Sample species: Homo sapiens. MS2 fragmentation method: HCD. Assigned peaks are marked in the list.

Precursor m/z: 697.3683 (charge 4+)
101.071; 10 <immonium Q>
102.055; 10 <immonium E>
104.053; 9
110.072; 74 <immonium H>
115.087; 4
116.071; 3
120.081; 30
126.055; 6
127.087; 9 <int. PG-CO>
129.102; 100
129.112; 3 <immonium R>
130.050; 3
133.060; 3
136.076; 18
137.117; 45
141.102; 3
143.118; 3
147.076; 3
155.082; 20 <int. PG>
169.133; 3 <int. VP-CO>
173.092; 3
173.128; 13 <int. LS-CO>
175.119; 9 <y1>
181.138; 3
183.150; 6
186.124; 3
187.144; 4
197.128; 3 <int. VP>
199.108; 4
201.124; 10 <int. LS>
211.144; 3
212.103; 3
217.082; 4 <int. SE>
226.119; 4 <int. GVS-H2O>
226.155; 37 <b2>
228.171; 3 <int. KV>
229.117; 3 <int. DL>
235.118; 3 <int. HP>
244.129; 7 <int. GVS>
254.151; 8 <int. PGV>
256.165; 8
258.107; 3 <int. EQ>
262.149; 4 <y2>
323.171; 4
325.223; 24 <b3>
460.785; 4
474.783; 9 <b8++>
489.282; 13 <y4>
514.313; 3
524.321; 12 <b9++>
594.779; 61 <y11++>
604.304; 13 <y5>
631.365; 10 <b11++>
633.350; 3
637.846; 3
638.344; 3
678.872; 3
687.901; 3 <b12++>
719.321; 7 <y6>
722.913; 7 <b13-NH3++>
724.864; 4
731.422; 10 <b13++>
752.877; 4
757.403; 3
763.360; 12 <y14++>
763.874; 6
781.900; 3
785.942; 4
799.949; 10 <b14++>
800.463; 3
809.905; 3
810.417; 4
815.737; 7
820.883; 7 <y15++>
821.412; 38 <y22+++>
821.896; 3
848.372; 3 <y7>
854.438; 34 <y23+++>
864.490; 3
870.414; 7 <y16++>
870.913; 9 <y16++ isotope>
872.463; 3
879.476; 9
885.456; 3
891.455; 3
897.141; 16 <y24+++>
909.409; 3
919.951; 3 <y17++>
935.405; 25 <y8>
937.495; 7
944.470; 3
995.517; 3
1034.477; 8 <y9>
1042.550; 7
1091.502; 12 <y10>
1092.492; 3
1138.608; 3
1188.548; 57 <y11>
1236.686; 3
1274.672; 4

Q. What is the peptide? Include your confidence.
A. PKVPREQIVVDLSHPGVSEDDQVSR (confident)

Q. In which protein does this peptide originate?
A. UDP-glucose 6-dehydrogenase (UGDH, O60701), residues 369 to 393.